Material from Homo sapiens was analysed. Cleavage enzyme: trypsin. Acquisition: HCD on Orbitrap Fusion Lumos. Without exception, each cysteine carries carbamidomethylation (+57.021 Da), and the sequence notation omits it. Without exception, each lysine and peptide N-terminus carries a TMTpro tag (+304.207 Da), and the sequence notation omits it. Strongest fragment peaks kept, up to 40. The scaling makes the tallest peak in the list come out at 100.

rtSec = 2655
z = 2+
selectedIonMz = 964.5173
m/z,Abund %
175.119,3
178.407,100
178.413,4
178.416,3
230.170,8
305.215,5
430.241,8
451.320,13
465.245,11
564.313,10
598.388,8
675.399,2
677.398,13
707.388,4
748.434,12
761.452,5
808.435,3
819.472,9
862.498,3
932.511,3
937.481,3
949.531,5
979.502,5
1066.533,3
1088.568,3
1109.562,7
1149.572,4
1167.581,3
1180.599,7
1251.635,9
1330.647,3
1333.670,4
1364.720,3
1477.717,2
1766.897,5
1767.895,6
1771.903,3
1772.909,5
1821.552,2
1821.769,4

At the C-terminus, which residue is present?
K = lysine.

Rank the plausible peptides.
#1 CVLAACSTYFK: 99%

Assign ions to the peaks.
677.398	b3
451.320	y1
748.434	b4
465.245	b1
564.313	b2
819.472	b5
1251.635	y8
598.388	y2
1109.562	y6
1180.599	y7
305.215	whole tag
949.531	y5
761.452	y3
979.502	b6
1149.572	b8-H2O
862.498	y4
1364.720	y9
932.511	y5-NH3
1330.647	b9
1167.581	b8
1066.533	b7
1477.717	b10